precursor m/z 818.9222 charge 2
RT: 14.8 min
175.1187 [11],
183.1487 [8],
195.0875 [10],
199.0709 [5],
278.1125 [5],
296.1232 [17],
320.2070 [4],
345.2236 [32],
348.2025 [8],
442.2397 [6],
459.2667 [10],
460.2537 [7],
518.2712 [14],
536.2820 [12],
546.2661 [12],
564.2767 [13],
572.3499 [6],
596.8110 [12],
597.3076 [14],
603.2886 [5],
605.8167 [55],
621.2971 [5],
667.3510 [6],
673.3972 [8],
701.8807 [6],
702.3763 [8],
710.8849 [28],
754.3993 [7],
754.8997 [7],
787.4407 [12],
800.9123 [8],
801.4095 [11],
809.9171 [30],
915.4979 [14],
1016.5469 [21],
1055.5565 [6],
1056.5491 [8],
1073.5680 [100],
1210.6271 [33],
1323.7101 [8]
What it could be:
#1 ESPLHGTQNTINK[Acetyl]R, 0.90
Calculated monoisotopic mass: 1635.8329 Da
Precursor mass error: -1.9 ppm
Share of listed intensity explained: 89%
Bonds covered: 13 of 13
Organism: Gallus gallus
Order not shown by the fragments: none
Interpreted peaks: {"175.1187": "y1+ +R", "345.2236": "y2+ +K[Acetyl]", "459.2667": "y3+ +N", "572.3499": "y4+ +I", "673.3972": "y5+ +T", "787.4407": "y6+ +N", "915.4979": "y7+ +Q", "1016.5469": "y8+ +T", "1073.5680": "y9+ +G", "1210.6271": "y10+ +H", "605.8167": "y10++", "1323.7101": "y11+ +L", "710.8849": "y12++ +P", "754.3993": "y13++ +S", "564.2767": "b5+", "621.2971": "b6+ +G", "442.2397": "y3-NH3+", "1055.5565": "y9-H2O+", "1056.5491": "y9-NH3+", "596.8110": "y10-H2O++", "597.3076": "y10-NH3++", "701.8807": "y12-H2O++", "702.3763": "y12-NH3++", "199.0709": "b2-H2O+", "296.1232": "b3-H2O+", "546.2661": "b5-H2O+", "603.2886": "b6-H2O+", "536.2820": "a5+", "809.9171": "p-H2O++", "195.0875": "int. HG", "348.2025": "int. PLH", "754.8997": "y13++ M+1"}

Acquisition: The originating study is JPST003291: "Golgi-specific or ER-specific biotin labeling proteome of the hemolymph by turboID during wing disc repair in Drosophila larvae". Sample origin: Drosophila melanogaster. Proteins were subjected to digestion with trypsin. Instrument: Q Exactive, HCD.